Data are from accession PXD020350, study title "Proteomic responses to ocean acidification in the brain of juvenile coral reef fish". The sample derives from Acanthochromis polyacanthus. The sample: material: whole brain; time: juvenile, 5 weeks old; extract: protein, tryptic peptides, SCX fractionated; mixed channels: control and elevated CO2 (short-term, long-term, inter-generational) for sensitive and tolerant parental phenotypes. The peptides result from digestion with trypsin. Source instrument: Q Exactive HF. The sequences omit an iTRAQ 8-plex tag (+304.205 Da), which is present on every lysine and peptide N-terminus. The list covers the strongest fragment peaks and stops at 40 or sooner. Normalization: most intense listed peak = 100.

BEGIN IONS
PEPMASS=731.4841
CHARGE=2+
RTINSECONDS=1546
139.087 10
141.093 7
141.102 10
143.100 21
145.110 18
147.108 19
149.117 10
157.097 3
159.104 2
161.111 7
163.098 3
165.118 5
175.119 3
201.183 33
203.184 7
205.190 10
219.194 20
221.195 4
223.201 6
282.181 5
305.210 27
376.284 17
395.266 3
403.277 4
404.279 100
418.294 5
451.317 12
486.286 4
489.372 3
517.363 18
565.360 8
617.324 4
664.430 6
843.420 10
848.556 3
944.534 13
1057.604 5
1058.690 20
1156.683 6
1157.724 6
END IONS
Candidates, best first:
1. VPLAIVNK 0.99
Chemical formula: C54[13C]14H120N16[15N]2O16
Calculated mass: 1460.9540 Da
Error: -0.2 ppm
Intensity explained: 42%
Bond coverage: 5 of 7
Protein's organism: Acanthochromis polyacanthus
Assigned peaks: 282.181 = int. PLA | 305.210 = tag ion | 376.284 = a_1 | 395.266 = int. PLAI | 404.279 = b_1 | 451.317 = y_1 | 565.360 = y_2 | 664.430 = y_3 | 848.556 = y_5 | 1058.690 = y_7